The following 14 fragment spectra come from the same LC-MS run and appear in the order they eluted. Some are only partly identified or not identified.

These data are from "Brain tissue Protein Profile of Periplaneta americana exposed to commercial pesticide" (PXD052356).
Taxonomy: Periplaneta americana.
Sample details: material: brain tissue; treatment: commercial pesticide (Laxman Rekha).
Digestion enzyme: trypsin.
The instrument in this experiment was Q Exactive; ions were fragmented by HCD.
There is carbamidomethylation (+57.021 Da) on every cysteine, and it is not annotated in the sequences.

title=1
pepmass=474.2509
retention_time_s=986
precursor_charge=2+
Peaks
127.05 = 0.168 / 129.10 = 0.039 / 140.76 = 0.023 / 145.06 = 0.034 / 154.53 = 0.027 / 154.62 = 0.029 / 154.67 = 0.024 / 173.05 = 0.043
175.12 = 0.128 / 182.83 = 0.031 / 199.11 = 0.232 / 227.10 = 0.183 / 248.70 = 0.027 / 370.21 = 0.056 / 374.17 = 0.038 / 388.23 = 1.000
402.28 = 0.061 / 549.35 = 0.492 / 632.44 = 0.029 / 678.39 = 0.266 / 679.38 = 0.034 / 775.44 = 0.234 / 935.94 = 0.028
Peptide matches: {"GDPEFVKR": "fairly high"}
Chemical formula: C42H66N12O13
Marked peaks: {"175.12": "y1", "402.28": "y3", "549.35": "y4", "678.39": "y5", "775.44": "y6", "388.23": "y6^2+", "173.05": "b2", "145.06": "a2", "199.11": "PE-CO internal", "227.10": "PE internal"}

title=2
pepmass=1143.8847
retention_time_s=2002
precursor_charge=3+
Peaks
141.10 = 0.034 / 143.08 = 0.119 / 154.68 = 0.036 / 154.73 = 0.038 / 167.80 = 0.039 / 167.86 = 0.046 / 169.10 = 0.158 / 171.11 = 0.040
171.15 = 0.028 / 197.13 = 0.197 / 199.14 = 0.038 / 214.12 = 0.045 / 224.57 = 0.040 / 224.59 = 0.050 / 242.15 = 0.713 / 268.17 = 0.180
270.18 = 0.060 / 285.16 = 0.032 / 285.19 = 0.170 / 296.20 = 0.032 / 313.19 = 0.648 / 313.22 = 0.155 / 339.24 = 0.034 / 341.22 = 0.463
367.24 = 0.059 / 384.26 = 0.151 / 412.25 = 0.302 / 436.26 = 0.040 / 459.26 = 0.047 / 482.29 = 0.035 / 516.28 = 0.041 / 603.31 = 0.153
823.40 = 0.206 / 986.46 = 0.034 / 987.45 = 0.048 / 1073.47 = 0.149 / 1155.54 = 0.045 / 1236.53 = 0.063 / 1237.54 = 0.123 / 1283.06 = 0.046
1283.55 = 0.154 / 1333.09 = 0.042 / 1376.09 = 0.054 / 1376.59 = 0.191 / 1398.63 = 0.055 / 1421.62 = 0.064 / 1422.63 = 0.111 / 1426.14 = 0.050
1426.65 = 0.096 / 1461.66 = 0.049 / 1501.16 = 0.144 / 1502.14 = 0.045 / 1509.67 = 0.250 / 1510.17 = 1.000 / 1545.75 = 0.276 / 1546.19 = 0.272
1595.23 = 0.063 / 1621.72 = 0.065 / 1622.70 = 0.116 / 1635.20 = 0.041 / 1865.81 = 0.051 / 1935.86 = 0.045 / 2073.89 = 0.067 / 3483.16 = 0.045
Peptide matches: no peptide assigned

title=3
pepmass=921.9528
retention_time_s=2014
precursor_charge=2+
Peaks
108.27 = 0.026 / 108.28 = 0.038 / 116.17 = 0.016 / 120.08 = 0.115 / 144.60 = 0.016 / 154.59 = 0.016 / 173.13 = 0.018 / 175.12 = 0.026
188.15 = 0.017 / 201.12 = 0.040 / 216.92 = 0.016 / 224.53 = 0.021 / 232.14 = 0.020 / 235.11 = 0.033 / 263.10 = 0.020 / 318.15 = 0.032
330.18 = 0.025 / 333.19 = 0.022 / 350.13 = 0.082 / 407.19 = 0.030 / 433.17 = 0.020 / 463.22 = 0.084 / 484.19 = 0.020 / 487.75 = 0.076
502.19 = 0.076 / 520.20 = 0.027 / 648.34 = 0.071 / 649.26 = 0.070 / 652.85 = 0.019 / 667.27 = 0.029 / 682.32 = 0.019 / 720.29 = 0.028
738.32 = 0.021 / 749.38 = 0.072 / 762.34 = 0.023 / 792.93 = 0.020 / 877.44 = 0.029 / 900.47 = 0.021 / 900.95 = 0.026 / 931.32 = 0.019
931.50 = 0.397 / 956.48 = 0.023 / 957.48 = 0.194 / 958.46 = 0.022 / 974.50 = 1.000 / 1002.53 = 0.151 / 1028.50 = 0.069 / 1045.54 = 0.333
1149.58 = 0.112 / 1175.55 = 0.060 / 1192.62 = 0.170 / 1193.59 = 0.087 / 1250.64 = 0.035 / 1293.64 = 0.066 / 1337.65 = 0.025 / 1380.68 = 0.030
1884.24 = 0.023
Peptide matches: unidentified

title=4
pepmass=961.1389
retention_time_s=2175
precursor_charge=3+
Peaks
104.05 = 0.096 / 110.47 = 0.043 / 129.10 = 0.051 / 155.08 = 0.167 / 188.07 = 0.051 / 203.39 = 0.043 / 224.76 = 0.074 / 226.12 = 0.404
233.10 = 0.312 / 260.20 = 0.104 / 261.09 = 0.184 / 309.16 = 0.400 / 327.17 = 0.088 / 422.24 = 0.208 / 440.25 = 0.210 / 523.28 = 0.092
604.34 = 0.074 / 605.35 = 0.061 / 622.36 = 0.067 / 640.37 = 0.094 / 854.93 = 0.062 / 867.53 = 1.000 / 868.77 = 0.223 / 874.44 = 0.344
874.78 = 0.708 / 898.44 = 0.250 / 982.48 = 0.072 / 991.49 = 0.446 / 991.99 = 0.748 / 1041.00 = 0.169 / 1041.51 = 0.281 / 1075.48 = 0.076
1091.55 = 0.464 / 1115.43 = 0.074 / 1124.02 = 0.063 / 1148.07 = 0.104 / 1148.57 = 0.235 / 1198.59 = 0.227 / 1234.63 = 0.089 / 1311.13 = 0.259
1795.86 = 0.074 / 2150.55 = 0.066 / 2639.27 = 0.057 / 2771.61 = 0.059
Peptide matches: {"MEPGATITVWSSDSGQTHEPPSNIVLK": "fairly high"}
Chemical formula: C125H197N33O43S
Marked peaks: {"260.20": "y2", "867.53": "y8", "854.93": "y16^2+", "1795.86": "y17", "898.44": "y17^2+", "991.49": "y18^2+", "1041.00": "y19^2+", "1091.55": "y20^2+", "1148.07": "y21^2+", "1198.59": "y22^2+", "874.44": "y25^3+", "261.09": "b2", "129.10": "y1-H2O", "982.48": "y18-H2O^2+", "233.10": "a2", "226.12": "PGA internal", "327.17": "PGAT internal", "440.25": "PGATI internal", "104.05": "imm M", "874.78": "y25^3+ iso1", "991.99": "y18^2+ iso1", "1041.51": "y19^2+ iso1", "1148.57": "y21^2+ iso1"}

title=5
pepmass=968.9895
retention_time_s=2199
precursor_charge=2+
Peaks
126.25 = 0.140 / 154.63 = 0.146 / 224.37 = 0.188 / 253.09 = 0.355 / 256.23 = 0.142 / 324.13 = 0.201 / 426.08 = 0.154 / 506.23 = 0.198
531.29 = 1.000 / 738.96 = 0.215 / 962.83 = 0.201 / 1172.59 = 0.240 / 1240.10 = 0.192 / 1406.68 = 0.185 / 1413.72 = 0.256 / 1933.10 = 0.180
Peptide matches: {"DHASIQINIADIDPTTGR": "fairly high"}
Chemical formula: C81H133N25O30
Marked peaks: {"531.29": "y5", "1172.59": "y11", "1413.72": "y13", "253.09": "b2", "324.13": "b3", "1406.68": "b13", "506.23": "b5-H2O"}

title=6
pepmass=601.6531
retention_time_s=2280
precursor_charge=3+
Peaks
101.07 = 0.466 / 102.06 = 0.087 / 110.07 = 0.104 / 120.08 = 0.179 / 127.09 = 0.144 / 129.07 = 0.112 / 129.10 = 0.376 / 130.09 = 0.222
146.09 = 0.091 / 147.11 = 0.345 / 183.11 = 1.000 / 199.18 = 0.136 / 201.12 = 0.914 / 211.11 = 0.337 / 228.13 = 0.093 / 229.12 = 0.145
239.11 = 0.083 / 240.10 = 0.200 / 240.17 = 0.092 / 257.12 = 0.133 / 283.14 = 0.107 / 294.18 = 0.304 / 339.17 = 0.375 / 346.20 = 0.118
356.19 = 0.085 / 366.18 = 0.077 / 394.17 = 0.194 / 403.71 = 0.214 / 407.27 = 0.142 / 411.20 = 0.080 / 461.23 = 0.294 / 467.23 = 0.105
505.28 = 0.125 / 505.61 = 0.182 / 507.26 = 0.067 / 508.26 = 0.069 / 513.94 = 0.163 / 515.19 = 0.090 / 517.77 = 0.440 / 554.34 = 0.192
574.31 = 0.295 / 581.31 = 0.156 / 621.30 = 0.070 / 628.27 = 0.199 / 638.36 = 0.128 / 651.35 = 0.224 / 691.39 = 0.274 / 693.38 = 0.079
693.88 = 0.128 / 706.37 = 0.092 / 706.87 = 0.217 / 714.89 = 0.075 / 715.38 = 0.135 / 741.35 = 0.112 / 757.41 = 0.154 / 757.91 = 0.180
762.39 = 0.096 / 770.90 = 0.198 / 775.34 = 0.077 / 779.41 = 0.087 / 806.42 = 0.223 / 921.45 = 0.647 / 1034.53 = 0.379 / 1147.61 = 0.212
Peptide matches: unassigned

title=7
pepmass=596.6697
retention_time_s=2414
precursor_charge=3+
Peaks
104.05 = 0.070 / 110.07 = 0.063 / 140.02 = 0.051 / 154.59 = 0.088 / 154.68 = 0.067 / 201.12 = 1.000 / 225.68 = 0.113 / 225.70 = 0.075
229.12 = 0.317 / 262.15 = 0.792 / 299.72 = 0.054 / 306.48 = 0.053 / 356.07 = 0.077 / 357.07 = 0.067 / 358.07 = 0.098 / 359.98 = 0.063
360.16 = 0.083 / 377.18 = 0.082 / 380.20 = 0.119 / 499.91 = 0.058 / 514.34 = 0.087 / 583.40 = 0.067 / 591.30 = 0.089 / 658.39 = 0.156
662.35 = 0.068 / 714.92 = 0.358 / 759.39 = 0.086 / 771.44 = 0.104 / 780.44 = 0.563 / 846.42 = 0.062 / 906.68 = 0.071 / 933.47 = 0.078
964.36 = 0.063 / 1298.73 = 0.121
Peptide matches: unassigned

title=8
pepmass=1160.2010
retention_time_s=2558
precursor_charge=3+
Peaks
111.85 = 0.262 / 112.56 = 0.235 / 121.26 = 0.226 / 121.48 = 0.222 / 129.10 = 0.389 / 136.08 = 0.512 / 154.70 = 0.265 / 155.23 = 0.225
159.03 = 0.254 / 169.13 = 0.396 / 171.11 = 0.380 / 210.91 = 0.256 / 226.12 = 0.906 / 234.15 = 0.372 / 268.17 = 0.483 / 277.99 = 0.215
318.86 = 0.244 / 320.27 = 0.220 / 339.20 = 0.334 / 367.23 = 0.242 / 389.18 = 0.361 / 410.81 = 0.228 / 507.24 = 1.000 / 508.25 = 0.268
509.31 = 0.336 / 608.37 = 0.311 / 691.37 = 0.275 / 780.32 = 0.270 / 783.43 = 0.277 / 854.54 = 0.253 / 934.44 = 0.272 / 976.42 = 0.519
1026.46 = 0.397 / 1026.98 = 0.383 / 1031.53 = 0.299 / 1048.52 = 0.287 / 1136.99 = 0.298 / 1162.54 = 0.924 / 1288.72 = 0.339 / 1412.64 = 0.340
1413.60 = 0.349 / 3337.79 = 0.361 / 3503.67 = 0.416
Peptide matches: {"VAAPVAVDTDYDPNPQYSYSYDIQDALTGDSK": "fairly high"}
Chemical formula: C153H224N36O57
Marked peaks: {"234.15": "y2", "507.24": "y5", "691.37": "y7", "934.44": "y9", "1162.54": "y11", "1412.64": "y13", "171.11": "b2", "339.20": "b4", "509.31": "b6", "608.37": "b7", "129.10": "y1-H2O", "268.17": "APV internal", "367.23": "PVAV internal", "389.18": "PQY internal", "136.08": "imm Y"}

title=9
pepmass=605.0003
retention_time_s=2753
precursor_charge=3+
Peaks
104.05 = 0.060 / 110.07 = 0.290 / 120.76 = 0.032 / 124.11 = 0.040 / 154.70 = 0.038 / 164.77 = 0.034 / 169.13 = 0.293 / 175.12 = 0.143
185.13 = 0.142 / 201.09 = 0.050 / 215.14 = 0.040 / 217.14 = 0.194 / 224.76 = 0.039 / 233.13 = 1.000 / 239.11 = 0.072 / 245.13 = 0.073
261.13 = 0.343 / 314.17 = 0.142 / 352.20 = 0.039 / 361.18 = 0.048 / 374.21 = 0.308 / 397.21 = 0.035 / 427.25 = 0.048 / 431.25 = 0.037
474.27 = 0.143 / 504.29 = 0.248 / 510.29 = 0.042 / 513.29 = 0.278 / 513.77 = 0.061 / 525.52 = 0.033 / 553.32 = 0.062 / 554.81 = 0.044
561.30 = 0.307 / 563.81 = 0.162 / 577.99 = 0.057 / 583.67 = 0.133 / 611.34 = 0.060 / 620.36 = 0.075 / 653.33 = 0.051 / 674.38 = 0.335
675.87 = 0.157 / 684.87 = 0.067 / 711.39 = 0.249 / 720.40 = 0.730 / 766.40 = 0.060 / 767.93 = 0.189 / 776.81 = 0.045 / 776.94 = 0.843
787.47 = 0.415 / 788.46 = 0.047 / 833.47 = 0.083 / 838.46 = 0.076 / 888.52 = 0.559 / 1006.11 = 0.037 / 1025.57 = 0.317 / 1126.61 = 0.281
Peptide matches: {"M(ox)LLAELTHTLLSLGER": "high"}
Chemical formula: C79H137N21O25S
Marked peaks: {"175.12": "y1", "361.18": "y3", "474.27": "y4", "561.30": "y5", "674.38": "y6", "787.47": "y7", "888.52": "y8", "1025.57": "y9", "513.29": "y9^2+", "1126.61": "y10", "563.81": "y10^2+", "620.36": "y11^2+", "684.87": "y12^2+", "720.40": "y13^2+", "776.94": "y14^2+", "833.47": "y15^2+", "261.13": "b2", "374.21": "b3", "513.77": "b9^2+", "504.29": "y9-H2O^2+", "554.81": "y10-H2O^2+", "611.34": "y11-H2O^2+", "675.87": "y12-H2O^2+", "711.39": "y13-H2O^2+", "767.93": "y14-H2O^2+", "233.13": "a2", "583.67": "prec-CH4SO^3+", "185.13": "LA internal", "201.09": "AE internal", "215.14": "LT internal", "239.11": "TH internal", "314.17": "LAE internal", "352.20": "LTH internal", "427.25": "LLAE internal", "104.05": "imm M", "110.07": "imm H"}

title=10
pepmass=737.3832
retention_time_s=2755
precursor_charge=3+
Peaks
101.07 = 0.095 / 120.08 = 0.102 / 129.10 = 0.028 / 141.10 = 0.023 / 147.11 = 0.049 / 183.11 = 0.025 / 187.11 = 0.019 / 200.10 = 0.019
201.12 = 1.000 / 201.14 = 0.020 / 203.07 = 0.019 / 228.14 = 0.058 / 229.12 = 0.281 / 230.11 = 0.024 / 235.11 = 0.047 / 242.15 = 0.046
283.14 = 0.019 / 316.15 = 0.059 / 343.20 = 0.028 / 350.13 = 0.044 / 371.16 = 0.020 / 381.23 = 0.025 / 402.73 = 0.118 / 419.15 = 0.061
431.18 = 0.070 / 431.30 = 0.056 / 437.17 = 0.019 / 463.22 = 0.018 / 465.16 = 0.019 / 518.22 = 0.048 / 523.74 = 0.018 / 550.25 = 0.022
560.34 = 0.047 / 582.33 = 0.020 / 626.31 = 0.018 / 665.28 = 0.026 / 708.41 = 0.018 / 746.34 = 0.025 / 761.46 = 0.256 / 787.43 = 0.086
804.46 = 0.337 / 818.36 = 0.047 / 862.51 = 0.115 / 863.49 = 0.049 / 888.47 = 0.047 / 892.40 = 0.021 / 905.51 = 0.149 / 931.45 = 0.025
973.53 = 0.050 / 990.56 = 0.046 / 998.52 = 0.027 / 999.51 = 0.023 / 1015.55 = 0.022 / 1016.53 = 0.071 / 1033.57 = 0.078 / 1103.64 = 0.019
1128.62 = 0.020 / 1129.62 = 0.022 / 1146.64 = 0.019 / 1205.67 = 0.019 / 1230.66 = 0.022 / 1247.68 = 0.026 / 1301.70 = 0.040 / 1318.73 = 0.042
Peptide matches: none found

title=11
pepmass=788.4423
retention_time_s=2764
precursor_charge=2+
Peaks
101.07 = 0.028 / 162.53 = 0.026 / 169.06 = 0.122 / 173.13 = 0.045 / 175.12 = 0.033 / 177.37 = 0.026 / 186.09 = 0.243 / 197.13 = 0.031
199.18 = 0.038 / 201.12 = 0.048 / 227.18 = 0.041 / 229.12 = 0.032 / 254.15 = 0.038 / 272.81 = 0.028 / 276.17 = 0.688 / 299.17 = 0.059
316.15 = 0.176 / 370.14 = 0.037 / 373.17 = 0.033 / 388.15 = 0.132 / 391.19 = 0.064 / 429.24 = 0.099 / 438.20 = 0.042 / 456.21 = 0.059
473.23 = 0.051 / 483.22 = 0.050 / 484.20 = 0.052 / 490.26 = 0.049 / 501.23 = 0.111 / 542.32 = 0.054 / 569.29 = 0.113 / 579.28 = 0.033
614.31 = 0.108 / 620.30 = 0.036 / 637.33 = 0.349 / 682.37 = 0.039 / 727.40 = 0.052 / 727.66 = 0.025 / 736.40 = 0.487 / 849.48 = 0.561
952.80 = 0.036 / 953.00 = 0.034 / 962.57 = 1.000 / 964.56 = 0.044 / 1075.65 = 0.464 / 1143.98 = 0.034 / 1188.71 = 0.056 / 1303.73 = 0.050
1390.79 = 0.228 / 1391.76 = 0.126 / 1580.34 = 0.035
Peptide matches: no peptide assigned

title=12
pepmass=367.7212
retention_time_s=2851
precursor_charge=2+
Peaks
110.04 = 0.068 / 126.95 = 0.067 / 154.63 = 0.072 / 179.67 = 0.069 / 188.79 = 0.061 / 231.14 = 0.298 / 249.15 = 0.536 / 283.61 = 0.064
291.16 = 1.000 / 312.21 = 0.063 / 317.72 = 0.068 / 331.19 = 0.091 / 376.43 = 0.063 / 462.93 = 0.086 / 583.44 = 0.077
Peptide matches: no reliable match

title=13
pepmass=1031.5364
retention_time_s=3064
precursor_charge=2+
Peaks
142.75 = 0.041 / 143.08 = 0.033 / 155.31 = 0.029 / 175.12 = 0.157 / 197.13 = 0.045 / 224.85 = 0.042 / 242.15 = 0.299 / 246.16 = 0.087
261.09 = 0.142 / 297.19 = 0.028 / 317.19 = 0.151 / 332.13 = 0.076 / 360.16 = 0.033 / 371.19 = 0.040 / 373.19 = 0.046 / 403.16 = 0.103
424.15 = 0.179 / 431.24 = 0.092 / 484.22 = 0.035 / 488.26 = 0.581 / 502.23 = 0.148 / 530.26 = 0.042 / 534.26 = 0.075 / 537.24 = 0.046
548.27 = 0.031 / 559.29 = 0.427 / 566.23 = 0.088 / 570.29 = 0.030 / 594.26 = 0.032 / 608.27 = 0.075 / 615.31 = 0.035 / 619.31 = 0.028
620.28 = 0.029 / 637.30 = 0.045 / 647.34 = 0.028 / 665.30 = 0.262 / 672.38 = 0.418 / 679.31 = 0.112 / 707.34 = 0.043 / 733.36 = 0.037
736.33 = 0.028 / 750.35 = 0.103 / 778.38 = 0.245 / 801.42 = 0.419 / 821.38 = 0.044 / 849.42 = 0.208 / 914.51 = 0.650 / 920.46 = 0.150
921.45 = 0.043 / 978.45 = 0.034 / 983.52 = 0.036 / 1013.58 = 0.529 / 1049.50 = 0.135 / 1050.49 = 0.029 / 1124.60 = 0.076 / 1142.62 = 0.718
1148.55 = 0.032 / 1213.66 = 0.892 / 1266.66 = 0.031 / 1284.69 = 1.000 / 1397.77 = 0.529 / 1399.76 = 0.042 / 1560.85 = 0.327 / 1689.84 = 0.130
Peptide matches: unidentified

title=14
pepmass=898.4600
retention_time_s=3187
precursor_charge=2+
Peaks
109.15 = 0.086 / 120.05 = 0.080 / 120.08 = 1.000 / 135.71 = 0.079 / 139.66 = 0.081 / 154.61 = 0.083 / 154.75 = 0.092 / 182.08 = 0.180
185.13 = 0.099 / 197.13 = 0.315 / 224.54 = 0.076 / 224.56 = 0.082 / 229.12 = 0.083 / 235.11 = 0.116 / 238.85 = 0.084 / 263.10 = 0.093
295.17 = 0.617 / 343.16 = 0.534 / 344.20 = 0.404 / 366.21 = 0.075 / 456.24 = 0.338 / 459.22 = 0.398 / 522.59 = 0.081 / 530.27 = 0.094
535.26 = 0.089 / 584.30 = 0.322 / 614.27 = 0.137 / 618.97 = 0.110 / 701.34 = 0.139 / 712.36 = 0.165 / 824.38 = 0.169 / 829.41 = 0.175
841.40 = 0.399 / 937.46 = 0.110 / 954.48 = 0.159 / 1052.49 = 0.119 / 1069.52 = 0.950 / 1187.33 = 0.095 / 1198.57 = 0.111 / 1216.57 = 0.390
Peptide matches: unidentified